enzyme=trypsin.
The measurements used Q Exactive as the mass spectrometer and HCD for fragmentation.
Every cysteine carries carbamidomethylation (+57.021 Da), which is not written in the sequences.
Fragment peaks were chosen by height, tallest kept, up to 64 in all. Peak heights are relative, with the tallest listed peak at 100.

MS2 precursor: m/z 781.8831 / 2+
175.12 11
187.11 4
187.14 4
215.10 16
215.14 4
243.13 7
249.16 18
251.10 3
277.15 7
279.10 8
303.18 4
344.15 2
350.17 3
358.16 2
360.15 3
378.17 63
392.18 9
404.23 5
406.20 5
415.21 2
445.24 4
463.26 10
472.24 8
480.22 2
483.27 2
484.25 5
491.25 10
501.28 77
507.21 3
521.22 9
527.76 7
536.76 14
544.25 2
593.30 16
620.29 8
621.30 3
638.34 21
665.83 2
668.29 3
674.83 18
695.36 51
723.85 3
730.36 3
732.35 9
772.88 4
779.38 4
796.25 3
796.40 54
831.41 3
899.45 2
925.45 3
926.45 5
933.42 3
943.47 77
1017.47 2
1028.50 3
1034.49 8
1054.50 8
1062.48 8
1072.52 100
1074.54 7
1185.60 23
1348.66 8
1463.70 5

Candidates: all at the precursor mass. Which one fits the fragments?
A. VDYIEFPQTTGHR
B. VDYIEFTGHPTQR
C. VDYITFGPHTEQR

B; VDYIEFTGHPTQR. Matched b and y ion counts: 16 for A, 22 for B and 13 for C.

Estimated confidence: confident
Fragment matches: 175.12 -> y1+, 187.11 -> a2+, 215.10 -> b2+, 215.14 -> internal IE-CO, 243.13 -> internal IE, 249.16 -> internal YI-CO, 251.10 -> internal DY-CO, 277.15 -> internal YI, 279.10 -> internal DY, 303.18 -> y2+, 350.17 -> a3+, 360.15 -> b3-H2O+, 378.17 -> b3+, 392.18 -> internal DYI, 404.23 -> y3+, 406.20 -> internal YIE, 463.26 -> a4+, 472.24 -> y8++, 483.27 -> y4-H2O+, 484.25 -> y4-NH3+, 491.25 -> b4+, 501.28 -> y4+, 521.22 -> internal DYIE, 527.76 -> y9-H2O++, 536.76 -> y9++, 593.30 -> y10++, 620.29 -> b5+, 638.34 -> y5+, 665.83 -> y11-H2O++, 674.83 -> y11++, 695.36 -> y6+, 732.35 -> y12++, 772.88 -> precursor-H2O++, 779.38 -> y7-NH3+, 796.40 -> y7+, 926.45 -> y8-NH3+, 943.47 -> y8+, 1034.49 -> a9+, 1054.50 -> y9-H2O+, 1062.48 -> b9+, 1072.52 -> y9+, 1185.60 -> y10+, 1348.66 -> y11+, 1463.70 -> y12+